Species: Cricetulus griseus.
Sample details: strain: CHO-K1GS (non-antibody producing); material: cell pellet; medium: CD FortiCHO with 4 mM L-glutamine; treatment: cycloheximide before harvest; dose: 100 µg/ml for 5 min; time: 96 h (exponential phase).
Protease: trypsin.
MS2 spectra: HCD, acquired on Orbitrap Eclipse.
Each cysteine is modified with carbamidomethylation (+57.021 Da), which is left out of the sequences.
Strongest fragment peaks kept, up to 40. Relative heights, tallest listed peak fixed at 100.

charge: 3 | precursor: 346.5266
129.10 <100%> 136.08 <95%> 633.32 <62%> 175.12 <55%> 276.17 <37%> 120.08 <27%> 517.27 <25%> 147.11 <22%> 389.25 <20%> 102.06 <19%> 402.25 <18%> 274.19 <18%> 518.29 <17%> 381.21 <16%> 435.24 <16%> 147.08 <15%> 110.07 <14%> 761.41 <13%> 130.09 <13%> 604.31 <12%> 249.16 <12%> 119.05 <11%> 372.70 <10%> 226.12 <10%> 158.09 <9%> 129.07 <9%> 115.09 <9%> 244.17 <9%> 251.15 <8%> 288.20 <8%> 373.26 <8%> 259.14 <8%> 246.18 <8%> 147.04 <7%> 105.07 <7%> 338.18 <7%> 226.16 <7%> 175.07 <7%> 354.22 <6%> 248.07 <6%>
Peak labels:
mz,ion
175.12,y1 +R
276.17,y2 +T
389.25,y3 +I
518.29,y4 +E
633.32,y5 +D
761.41,y6 +K
381.21,y6^2
158.09,y1-NH3
372.70,b6-H2O^2
249.16,a2
102.06,immonium E
136.08,immonium Y
Call: YIKDEITR
Probability correct: 0.99
Calculated mass: 1036.5553 Da; Error: +2.6 ppm; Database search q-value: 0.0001; Source protein: IKBKB interacting protein (Ikbip, A0A8C2QIP6); Precursor neutral mass: 1036.558 Da